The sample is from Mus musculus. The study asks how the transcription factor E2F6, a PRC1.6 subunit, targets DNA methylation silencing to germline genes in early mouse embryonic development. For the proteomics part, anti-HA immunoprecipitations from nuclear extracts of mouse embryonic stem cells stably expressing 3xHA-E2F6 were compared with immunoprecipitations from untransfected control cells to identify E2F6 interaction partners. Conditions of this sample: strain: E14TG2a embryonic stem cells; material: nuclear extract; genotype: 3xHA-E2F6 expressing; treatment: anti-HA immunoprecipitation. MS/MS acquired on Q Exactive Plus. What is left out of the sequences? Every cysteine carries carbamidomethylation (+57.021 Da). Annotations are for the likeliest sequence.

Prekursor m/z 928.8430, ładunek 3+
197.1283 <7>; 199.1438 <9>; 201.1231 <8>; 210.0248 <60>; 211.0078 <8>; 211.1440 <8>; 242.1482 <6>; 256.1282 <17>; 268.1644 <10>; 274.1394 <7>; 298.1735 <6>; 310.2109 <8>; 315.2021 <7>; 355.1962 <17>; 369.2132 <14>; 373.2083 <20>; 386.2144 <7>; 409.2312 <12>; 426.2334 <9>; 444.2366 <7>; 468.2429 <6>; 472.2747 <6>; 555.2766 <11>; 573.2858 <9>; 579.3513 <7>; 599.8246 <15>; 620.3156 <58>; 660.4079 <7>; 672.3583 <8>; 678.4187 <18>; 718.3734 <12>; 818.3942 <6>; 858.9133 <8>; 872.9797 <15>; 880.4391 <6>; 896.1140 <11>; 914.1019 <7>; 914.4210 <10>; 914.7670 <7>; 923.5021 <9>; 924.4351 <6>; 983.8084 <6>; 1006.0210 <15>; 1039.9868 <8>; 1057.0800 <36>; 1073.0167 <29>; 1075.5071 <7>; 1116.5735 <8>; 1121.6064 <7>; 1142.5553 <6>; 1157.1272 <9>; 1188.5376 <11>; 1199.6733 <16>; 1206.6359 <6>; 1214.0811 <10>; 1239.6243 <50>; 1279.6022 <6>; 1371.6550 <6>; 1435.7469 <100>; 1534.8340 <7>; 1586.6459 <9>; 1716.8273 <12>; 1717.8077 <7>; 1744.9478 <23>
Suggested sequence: no peptide assigned
Measured neutral mass: 2783.507 Da